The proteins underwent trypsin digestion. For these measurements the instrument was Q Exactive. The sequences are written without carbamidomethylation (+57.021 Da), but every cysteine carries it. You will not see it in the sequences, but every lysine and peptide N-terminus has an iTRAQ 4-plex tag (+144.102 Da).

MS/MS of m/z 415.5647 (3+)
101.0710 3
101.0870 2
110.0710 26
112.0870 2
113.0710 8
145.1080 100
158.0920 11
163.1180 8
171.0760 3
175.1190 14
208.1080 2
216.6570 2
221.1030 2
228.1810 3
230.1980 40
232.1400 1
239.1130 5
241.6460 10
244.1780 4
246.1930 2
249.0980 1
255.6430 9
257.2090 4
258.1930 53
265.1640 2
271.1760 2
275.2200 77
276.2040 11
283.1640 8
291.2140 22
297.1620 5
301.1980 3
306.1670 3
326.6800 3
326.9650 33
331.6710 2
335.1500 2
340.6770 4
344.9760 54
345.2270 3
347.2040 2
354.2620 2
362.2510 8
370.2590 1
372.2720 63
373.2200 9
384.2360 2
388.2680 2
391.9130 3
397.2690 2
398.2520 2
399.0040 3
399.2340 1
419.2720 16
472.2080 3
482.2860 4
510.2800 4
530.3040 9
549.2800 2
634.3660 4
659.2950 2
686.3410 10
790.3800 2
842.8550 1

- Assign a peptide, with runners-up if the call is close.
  {"VEHTSQGAK": 0.99}

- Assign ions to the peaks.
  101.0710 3 imm Q
101.0870 2 ?
110.0710 26 imm H
112.0870 2 ?
113.0710 8 ?
145.1080 100 intact tag
158.0920 11 ?
163.1180 8 ?
171.0760 3 ?
175.1190 14 ?
208.1080 2 ?
216.6570 2 ?
221.1030 2 ?
228.1810 3 ?
230.1980 40 ?
232.1400 1 ?
239.1130 5 ?
241.6460 10 ?
244.1780 4 b1
246.1930 2 ?
249.0980 1 ?
255.6430 9 b3^2
257.2090 4 ?
258.1930 53 ?
265.1640 2 ?
271.1760 2 ?
275.2200 77 ?
276.2040 11 ?
283.1640 8 ?
291.2140 22 y1
297.1620 5 b4-H2O^2
301.1980 3 ?
306.1670 3 b4^2
326.6800 3 ?
326.9650 33 ?
331.6710 2 ?
335.1500 2 ?
340.6770 4 b5-H2O^2
344.9760 54 ?
345.2270 3 a2
347.2040 2 ?
354.2620 2 ?
362.2510 8 y2
370.2590 1 ?
372.2720 63 ?
373.2200 9 b2
384.2360 2 ?
388.2680 2 ?
391.9130 3 ?
397.2690 2 ?
398.2520 2 ?
399.0040 3 ?
399.2340 1 ?
419.2720 16 y3
472.2080 3 ?
482.2860 4 a3
510.2800 4 b3
530.3040 9 y4-NH3
549.2800 2 ?
634.3660 4 y5
659.2950 2 ?
686.3410 10 ?
790.3800 2 ?
842.8550 1 ?

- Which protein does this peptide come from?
  Glycogen phosphorylase, muscle form (Pygm, Q9WUB3), residues 207 to 215; it is shared, with other genes numbering 1.